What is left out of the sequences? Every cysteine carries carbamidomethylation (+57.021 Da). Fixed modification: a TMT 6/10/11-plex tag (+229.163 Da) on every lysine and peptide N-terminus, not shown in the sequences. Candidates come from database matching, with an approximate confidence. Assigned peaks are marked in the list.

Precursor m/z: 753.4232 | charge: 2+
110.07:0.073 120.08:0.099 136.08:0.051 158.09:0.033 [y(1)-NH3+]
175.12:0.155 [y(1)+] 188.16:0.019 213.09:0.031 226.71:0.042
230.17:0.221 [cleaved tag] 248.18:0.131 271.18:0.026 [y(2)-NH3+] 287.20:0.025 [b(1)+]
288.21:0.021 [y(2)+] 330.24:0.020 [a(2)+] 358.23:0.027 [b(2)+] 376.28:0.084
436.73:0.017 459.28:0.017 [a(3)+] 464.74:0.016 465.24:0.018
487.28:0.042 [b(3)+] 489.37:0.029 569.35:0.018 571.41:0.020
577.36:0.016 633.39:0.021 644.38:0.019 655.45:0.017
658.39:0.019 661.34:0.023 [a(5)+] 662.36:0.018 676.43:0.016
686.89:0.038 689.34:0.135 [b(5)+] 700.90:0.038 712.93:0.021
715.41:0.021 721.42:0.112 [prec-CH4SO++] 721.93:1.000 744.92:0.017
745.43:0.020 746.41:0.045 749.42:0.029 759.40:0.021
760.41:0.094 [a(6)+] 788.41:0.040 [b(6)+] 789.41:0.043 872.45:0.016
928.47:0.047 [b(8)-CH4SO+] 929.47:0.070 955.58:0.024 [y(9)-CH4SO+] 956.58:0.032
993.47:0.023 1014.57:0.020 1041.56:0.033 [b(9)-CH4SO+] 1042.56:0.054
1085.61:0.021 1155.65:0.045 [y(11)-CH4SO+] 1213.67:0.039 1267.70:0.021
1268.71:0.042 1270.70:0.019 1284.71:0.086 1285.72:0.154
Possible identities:
  GAESDVM[Oxidation]GLLLR [99%]
PTMs: oxidation on M7 | Monoisotopic mass: 1504.8122 Da | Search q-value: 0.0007 | Measured neutral mass: 1504.832 Da

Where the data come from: Origin (species): Arabidopsis thaliana. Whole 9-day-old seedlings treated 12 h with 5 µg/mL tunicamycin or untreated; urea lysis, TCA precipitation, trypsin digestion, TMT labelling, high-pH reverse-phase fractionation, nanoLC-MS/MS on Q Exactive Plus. Conditions of this sample: material: whole seedlings. Digestion enzyme: trypsin. Peptide fragmentation: HCD.